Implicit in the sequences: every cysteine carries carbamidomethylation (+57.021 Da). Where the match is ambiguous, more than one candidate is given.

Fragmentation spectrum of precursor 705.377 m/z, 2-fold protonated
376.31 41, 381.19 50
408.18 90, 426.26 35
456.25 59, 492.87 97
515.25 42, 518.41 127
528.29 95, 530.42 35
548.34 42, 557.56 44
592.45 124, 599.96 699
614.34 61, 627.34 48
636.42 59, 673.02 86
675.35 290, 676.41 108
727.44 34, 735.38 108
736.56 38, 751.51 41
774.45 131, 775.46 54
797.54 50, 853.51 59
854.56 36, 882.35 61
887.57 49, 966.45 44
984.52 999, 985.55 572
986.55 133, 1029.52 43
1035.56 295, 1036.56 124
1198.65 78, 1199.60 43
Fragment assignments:
381.19: y3+ +FSK
528.29: y4+ +F
675.35: y5+ +F
774.45: y6+ +V
887.57: y7+ +L
984.52: y8+ +P
492.87: y8++
592.45: y10++ +AK
426.26: b4+
636.42: b6+ +PL
735.38: b7+ +V
882.35: b8+ +F
1029.52: b9+ +F
515.25: b9++
966.45: y8-H2O+
408.18: b4-H2O+
676.41: y5+ 13C
736.56: b7+ 13C
775.46: y6+ 13C
985.55: y8+ 13C
Call: (-17.03)-QDAKPLVFFFSK [99%]
Elemental formula: C70H100N14O17
Explained intensity: 59%
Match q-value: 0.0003
Protein's organism: Trypanosoma cruzi
Order not shown by the fragments: Q1-D2, A3-K4, F10-K12

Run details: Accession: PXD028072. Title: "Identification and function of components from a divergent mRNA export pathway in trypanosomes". Biological source: Trypanosoma cruzi Dm28c. Conditions of this sample: strain: Dm28c; genotype: wild type. Proteins were digested with trypsin. Data acquired on LTQ Orbitrap XL ETD. Low-resolution MS/MS; allow 0.5 m/z on fragment masses.